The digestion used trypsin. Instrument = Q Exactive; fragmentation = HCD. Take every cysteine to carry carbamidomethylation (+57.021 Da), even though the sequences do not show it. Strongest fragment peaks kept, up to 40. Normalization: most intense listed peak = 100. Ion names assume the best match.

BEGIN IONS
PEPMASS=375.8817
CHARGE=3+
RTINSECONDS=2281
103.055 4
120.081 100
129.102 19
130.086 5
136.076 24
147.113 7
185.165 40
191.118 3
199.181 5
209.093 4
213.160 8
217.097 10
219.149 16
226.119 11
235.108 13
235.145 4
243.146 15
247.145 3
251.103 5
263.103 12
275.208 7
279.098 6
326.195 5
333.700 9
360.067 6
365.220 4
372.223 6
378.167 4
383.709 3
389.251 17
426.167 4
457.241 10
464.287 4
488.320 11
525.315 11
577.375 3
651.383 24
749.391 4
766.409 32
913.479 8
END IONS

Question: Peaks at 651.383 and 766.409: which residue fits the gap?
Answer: The spacing of 115.026 matches aspartate (D), whose residue mass is 115.027.

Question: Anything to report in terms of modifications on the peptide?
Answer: No, none to report.

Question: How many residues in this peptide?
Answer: Residues: 9.

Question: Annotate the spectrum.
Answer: 120.081 is imm F | 185.165 is a2+ | 766.409 is y6+ | 136.076 is imm Y | 651.383 is y5+ | 129.102 is y1-H2O+ | 389.251 is y3+ | 219.149 is internal VF-CO | 243.146 is internal NK | 235.108 is internal FD-CO | 263.103 is internal FD | 488.320 is y4+ | 457.241 is y7++ | 913.479 is y7+ | 213.160 is b2+ | 275.208 is y2+ | 147.113 is y1+ | 279.098 is internal DY | 372.223 is y3-NH3+ | 326.195 is y5++ | 130.086 is y1-NH3+ | 251.103 is internal DY-CO | 426.167 is internal FDY | 749.391 is y6-NH3+ | 378.167 is internal DYV | 383.709 is y6++ | 247.145 is internal VF

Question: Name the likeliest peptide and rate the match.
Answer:
1) LVFDYVNKK (high)

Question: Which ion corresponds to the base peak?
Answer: The identity of the m/z 120.081 peak is imm F: the immonium ion of phenylalanine.